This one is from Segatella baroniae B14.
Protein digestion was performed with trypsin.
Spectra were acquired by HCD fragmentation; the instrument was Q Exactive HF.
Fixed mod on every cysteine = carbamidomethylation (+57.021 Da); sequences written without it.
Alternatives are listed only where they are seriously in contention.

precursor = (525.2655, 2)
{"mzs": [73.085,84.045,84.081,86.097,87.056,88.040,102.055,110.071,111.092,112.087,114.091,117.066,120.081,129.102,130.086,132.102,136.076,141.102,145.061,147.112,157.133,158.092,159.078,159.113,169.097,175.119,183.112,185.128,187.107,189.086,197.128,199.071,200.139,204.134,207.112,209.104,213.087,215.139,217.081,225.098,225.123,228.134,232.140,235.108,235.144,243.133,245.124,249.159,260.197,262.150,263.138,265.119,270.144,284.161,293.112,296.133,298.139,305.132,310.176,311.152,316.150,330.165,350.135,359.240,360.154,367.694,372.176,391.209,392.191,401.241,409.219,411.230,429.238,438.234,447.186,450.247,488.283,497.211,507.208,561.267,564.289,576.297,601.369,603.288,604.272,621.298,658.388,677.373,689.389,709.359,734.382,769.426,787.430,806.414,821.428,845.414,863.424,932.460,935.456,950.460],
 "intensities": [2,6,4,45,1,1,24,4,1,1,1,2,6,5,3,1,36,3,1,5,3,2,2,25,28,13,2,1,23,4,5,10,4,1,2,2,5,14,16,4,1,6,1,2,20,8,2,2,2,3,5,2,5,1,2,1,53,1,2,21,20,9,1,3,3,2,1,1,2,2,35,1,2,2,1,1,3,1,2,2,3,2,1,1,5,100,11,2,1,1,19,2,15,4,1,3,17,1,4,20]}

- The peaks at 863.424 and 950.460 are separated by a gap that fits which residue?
  Observed 87.036, residue mass 87.032, matched to serine (S).

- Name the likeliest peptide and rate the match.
  1. VSELPDFSR (almost certain)

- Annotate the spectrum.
  y5: 621.298
b3-H2O: 298.139
Imm-L/I: 86.097
y3: 409.219
b2-H2O: 169.097
a2: 159.113
Imm-E: 102.055
b2: 187.107
y5++: 311.152
y8: 950.460
b3: 316.150
y6: 734.382
y7: 863.424
SE internal: 217.081
EL-CO internal: 215.139
y1: 175.119
SE-H2O internal: 199.071
SEL internal: 330.165
EL internal: 243.133
Imm-F: 120.081
Imm-E-H2O: 84.045
y5-NH3: 604.272
PD internal: 213.087
SE-CO internal: 189.086
y2: 262.150
PDF internal: 360.154
y7-H2O: 845.414
a4: 401.241
y3-NH3: 392.191
FS-CO internal: 207.112
y6++: 367.694
FS internal: 235.108
y1-NH3: 158.092
b4: 429.238
y2-NH3: 245.124
Imm-D: 88.040
EL-H2O internal: 225.123
y5-H2O: 603.288
Imm-R-NH3: 112.087
PDFS internal: 447.186
y3-H2O: 391.209
DFS internal: 350.135

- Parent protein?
  Uncharacterized protein (PBR_0282, D8DV03), residues 223 to 231.

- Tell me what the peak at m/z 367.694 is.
  m/z 367.694 is y6++: the last 6 residues (LPDFSR), charge 2+.